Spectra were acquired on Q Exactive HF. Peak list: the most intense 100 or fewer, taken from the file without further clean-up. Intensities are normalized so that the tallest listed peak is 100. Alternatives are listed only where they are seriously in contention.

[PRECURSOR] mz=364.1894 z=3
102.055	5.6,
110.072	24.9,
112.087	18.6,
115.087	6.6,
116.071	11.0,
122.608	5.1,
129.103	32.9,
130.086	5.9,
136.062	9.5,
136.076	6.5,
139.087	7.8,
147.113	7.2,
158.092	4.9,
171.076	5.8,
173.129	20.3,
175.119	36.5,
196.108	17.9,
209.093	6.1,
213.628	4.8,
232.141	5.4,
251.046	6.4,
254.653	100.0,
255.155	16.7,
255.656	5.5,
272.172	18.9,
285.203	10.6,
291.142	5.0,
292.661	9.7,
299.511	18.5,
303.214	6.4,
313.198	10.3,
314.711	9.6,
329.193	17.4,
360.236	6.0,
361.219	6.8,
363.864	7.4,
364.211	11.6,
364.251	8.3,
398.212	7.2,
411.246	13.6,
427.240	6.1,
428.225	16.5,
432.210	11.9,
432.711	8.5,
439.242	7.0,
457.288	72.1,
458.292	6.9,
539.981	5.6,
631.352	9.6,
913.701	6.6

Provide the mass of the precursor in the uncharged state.
Result 1089.546 Da; calc: (m/z − 1.00728) × 3.

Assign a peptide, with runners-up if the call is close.
RGVGS[Phospho]PPGRK, 99%

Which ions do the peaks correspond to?
112.087 Imm-R-NH3; 129.103 y1-H2O; 130.086 y1-NH3; 147.113 y1; 285.203 a3; 303.214 y2; 313.198 b3; 360.236 y3; 439.242 b5-H3PO4; 457.288 y4; 458.292 y4 isotope

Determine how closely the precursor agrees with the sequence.
Calculation gives m/z 364.1888, hence an error of +1.8 ppm.

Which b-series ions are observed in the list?
b3.

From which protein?
Histone-lysine N-methyltransferase NSD2 (NSD2, O96028), residues 433 to 442.

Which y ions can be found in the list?
y1, y2, y3 and y4.